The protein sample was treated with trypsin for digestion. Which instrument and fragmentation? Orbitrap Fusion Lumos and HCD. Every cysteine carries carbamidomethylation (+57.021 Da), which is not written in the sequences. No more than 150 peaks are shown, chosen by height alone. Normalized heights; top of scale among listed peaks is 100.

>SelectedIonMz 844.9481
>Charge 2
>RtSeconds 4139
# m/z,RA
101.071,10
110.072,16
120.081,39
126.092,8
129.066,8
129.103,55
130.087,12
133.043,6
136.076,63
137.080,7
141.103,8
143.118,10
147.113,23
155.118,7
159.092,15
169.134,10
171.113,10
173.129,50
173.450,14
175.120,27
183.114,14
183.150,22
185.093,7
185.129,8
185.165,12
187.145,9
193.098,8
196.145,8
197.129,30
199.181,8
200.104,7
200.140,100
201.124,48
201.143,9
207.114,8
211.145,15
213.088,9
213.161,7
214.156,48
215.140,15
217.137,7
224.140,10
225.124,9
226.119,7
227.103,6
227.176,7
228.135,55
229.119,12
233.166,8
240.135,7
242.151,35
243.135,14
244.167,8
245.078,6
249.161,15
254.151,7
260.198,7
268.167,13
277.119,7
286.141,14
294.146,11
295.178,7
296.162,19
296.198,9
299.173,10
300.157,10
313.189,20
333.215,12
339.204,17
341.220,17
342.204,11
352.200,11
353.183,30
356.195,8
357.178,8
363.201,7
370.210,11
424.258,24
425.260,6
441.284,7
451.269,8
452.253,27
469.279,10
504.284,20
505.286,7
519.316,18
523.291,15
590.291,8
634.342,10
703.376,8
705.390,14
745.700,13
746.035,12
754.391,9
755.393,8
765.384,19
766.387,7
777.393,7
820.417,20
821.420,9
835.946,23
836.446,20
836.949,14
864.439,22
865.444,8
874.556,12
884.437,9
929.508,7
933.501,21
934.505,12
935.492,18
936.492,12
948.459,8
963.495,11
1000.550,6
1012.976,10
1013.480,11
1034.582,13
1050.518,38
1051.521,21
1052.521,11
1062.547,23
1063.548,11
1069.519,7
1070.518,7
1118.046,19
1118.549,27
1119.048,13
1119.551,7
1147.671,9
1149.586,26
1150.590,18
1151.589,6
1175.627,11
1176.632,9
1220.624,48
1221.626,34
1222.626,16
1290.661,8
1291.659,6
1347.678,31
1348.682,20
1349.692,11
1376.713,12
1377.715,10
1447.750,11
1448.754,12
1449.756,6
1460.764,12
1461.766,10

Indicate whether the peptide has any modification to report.
No.

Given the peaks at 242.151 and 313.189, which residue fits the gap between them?
A gap of 71.038 fits alanine (A), residue mass 71.037.

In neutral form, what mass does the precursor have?
Computed: 1687.882 Da. Method: (m/z − 1.00728) × 2.

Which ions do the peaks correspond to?
147.11 [y1 +K] | 333.22 [y3 +SV] | 519.32 [y5 +SV] | 634.34 [y6 +D] | 765.38 [y7 +M] | 935.49 [y9 +AV] | 1050.52 [y10 +D] | 1149.59 [y11 +V] | 1220.62 [y12 +A] | 1376.71 [y14 +GV] | 1447.75 [y15 +A] | 242.15 [b2 +QL] | 313.19 [b3 +A] | 370.21 [b4 +G] | 469.28 [b5 +V] | 129.10 [y1-H2O] | 130.09 [y1-NH3] | 224.14 [b2-H2O] | 225.12 [b2-NH3] | 295.18 [b3-H2O] | 296.16 [b3-NH3] | 352.20 [b4-H2O] | 353.18 [b4-NH3] | 451.27 [b5-H2O] | 452.25 [b5-NH3] | 523.29 [b6-NH3] | 101.07 [a1] | 214.16 [a2] | 441.28 [a5] | 835.95 [prec-H2O++] | 286.14 [AVD internal] | 299.17 [AGVA internal] | 357.18 [AVDA internal] | 766.39 [y7 iso1] | 836.45 [prec-H2O++ iso1] | 836.95 [prec-H2O++ iso2] | 936.49 [y9 iso1] | 1051.52 [y10 iso1] | 1052.52 [y10 iso2] | 1150.59 [y11 iso1] | 1151.59 [y11 iso2] | 1221.63 [y12 iso1] | 1222.63 [y12 iso2] | 1377.72 [y14 iso1] | 1448.75 [y15 iso1] | 1449.76 [y15 iso2]

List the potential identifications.
QLAGVAVDAVMDSVSVK [0.99]
Probably mixed in: NIIGDLELDQTLTSR, 2+, precursor 844.45. Ions: 175.12 [y1] | 228.14 [b2] | 341.22 [b3] | 363.20 [y3] | 705.39 [y6] | 755.39 [b7] | 820.42 [y7] | 933.50 [y8] | 1062.55 [y9] | 1175.63 [y10] | 1290.66 [y11] | 1347.68 [y12] | 1460.76 [y13]